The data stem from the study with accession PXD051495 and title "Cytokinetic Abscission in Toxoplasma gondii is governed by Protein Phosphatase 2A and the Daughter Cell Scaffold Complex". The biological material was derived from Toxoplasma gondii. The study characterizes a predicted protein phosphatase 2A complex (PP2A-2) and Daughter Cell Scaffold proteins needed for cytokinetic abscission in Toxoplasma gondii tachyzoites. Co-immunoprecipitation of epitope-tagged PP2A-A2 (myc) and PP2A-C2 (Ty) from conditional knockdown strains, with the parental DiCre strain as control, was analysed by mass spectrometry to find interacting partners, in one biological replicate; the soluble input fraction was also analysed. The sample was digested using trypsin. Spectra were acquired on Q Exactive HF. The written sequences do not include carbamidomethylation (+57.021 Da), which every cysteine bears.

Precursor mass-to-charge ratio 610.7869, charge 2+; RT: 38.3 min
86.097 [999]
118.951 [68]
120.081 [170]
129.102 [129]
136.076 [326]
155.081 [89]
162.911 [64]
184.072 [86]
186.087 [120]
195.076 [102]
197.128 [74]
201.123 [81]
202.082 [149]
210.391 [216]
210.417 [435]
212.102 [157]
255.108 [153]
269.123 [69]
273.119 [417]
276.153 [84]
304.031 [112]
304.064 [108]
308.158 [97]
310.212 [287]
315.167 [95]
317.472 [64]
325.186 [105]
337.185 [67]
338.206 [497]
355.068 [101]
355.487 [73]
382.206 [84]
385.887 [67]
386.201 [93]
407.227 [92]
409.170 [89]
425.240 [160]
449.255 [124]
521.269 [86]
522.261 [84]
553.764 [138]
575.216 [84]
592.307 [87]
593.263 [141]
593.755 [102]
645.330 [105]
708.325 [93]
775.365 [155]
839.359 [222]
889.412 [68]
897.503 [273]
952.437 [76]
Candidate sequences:
1. NPGIM[Oxidation]VGMEEK (prob. 65%)
2. NPGIMVGM[Oxidation]EEK (prob. 30%)
Too few site-determining ions to place the modification firmly.
Assigned peaks, assuming the first: [(86.097, "immonium L/I"), (839.359, "y7"), (212.102, "b2"), (775.365, "y7-64"), (593.263, "y5"), (553.764, "y10^2"), (129.102, "y1-18"), (195.076, "b2-17"), (382.206, "b4"), (276.153, "y2"), (952.437, "y8"), (269.123, "b3")]